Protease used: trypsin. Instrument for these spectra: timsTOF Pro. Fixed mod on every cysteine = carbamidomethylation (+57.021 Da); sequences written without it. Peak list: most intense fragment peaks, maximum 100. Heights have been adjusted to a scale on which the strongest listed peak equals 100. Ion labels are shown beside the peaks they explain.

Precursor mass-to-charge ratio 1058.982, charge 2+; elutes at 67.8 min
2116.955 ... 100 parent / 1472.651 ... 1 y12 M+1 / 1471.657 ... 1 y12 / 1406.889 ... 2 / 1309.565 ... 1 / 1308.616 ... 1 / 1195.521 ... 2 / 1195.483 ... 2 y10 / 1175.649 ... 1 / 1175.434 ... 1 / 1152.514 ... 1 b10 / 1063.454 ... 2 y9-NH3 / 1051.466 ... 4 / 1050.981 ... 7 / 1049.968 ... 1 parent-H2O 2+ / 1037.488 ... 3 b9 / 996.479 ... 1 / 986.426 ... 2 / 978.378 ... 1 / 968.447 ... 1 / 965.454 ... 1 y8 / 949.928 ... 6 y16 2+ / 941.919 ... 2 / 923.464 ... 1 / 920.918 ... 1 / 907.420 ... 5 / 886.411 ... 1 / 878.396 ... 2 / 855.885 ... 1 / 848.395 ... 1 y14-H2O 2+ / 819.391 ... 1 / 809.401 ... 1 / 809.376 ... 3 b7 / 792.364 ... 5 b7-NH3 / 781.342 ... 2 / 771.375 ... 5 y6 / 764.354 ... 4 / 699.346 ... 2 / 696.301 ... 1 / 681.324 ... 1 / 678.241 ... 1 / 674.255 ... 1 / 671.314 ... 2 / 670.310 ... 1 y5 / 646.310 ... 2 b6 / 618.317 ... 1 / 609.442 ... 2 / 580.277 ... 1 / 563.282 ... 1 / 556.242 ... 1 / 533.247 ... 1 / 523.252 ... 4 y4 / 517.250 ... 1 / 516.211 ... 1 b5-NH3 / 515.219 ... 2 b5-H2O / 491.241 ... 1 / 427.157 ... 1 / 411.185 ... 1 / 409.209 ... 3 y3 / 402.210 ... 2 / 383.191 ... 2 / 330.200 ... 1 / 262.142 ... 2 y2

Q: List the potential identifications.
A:
#1 FAQGELYIDDGHTFNFDK (confidence 99%)

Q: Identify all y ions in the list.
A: y2, y3, y4, y5, y6, y8, y10, y12 and y16.

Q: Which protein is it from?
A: Neutral alpha-glucosidase AB (GSONMT00054357001, A0A060XVS6, Oncorhynchus mykiss), residues 858 to 875 (not unique: other genes encoding it, 15).

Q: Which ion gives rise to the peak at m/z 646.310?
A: m/z 646.310 is labelled b6, which refers to the first 6 residues (FAQGEL), charge 1+.

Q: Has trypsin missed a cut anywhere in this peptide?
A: It has none.